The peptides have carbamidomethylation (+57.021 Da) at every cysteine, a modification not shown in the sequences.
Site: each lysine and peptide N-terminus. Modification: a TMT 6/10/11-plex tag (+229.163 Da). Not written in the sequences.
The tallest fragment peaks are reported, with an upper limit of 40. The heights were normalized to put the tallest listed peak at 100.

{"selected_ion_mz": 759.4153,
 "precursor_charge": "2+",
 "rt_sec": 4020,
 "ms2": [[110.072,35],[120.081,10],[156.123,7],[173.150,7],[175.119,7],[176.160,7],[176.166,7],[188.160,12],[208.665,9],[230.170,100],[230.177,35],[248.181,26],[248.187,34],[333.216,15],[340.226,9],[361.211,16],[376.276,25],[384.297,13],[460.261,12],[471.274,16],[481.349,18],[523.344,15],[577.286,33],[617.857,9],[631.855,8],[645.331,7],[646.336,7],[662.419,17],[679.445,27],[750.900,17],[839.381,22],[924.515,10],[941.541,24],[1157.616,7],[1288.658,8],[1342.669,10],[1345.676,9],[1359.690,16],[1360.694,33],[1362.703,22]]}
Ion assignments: 376.276 y1, 523.344 y2, 679.445 y3, 941.541 y5, 471.274 y5^2+, 1157.616 y7, 361.211 b1, 577.286 b3, 839.381 b5, 662.419 y3-NH3, 924.515 y5-NH3, 333.216 a1, 750.900 precursor-NH3^2+, 120.081 Imm-F, 230.170 intact tag
Interpretation: MTDFDRFK
ID confidence: 0.99
Runners-up: none found
Modifications: only the fixed ones
Elemental formula: C63[13C]8H110N14[15N]2O18S
Monoisotopic mass: 1516.8114 Da
Explained intensity: 49%

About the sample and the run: The biological source of the sample is Homo sapiens. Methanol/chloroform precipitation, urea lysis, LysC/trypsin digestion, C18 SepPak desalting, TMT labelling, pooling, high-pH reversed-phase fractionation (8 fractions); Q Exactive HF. Conditions of this sample: run type: fraction series; material: cells; fraction: 6. Protease used: trypsin. Measured on Q Exactive HF (HCD).